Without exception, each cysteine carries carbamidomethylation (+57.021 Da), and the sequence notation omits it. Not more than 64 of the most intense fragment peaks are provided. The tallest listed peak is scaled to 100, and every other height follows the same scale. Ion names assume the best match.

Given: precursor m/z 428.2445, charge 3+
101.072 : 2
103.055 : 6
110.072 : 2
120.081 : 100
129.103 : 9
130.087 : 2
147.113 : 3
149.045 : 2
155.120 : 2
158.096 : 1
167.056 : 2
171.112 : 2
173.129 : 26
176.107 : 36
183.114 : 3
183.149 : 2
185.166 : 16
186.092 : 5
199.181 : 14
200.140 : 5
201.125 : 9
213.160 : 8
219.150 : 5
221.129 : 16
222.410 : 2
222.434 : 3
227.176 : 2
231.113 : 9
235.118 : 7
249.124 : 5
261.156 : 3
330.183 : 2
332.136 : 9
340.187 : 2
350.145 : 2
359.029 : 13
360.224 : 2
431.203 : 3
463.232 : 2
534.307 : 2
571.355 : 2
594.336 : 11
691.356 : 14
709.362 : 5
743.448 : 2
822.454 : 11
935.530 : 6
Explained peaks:
120.081,immonium F
173.129,internal TV-CO
221.129,a2
185.166,internal VL-CO
199.181,internal LI-CO
691.356,y6-H2O
822.454,y7
594.336,y5
201.125,internal TV
231.113,b2-H2O
129.103,y1-H2O
332.136,internal S(+27.99)PH-H2O
213.160,internal VL
235.118,internal PH
935.530,y8
249.124,b2
709.362,y6
261.156,y2
183.114,internal TV-H2O
147.113,y1
227.176,internal LI
360.224,y3
350.145,internal S(+27.99)PH
330.183,b3-H2O
463.232,internal IS(+27.99)PH
130.087,y1-NH3
110.072,immonium H
Possible identities:
* FTVLIS(+27.99)PHVNK (confidence 0.90)
Chemical formula: C60H95N15O16
Monoisotopic mass: 1281.7081 Da
Intensity explained: 75%
Bond coverage: 8 of 10
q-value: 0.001
Measured neutral mass: 1281.712 Da
Order not fixed by the main ion series: F1-T2, P7-H8

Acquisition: The protein sample was treated with trypsin for digestion. Ion dissociation was performed by HCD.